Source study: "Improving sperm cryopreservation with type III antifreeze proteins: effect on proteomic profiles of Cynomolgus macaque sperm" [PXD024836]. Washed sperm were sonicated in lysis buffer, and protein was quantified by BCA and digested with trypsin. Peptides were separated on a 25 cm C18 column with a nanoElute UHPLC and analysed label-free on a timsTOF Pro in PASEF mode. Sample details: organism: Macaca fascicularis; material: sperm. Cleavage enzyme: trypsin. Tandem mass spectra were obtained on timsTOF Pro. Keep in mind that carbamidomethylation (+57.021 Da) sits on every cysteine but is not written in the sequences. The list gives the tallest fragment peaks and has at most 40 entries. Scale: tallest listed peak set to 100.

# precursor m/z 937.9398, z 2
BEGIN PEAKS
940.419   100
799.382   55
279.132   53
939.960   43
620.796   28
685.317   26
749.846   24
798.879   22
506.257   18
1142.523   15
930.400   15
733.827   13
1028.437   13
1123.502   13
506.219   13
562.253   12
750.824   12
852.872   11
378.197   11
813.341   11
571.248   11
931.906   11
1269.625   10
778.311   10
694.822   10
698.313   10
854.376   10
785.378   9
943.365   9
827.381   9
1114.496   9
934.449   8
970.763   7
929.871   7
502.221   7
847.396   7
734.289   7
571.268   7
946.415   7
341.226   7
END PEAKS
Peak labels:
* 279.132 = y2
* 378.197 = y3
* 506.257 = y4
* 562.253 = b10-H2O++
* 571.268 = b10++
* 620.796 = b11++
* 685.317 = b12++
* 698.313 = b6
* 798.879 = b14++
* 813.341 = b7
* 847.396 = b15++
* 1028.437 = b9
* 1123.502 = b10-H2O
Possible peptides: {"NFHEAVDQSLVEQVPY": "near certain"}
Precursor error: -10.4 ppm
Backbone bonds with an ion: 9 of 15
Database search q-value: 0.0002
Neutral mass: 1873.865 Da